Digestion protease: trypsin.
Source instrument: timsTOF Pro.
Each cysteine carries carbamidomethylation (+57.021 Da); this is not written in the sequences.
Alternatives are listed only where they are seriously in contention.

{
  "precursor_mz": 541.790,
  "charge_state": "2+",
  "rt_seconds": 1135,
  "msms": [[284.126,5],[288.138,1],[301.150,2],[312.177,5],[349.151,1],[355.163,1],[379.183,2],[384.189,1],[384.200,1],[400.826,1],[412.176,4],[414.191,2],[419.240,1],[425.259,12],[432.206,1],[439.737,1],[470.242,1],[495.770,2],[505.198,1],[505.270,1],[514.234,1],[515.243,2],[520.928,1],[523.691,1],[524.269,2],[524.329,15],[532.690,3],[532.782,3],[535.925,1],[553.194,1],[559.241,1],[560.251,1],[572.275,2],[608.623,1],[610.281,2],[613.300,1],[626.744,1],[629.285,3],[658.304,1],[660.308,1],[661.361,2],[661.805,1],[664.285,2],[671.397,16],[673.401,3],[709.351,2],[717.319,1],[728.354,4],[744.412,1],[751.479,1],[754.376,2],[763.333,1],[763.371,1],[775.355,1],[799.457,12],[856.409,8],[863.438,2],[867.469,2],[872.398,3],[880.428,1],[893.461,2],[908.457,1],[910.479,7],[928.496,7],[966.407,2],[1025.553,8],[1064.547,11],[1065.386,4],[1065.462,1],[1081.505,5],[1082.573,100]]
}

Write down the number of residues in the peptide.
Number of residues: 9.

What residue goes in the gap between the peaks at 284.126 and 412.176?
Gap: 128.050 | Match: glutamine (Q) | Residue mass: 128.059

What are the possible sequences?
GPEQFVLHR
Est. probability: 99%
Alternative assignments: none

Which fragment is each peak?
| m/z | ion |
|---|---|
| 1082.573 | precursor |
| 671.397 | y5 |
| 524.329 | y4 |
| 799.457 | y6 |
| 425.259 | y3 |
| 1025.553 | y8 |
| 910.479 | y7-H2O |
| 928.496 | y7 |
| 284.126 | b3 |
| 312.177 | y2 |
| 412.176 | b4 |
| 532.782 | precursor-H2O++ |
| 754.376 | b7-NH3 |
| 384.189 | a4 |
| 355.163 | internal PEQ |
| 908.457 | b8 |
| 559.241 | b5 |

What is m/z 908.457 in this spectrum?
The identity of the m/z 908.457 peak is b8: the first 8 residues (GPEQFVLH), charge 1+.

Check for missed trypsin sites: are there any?
There are none.

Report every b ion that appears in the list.
b3, b4, b5 and b8.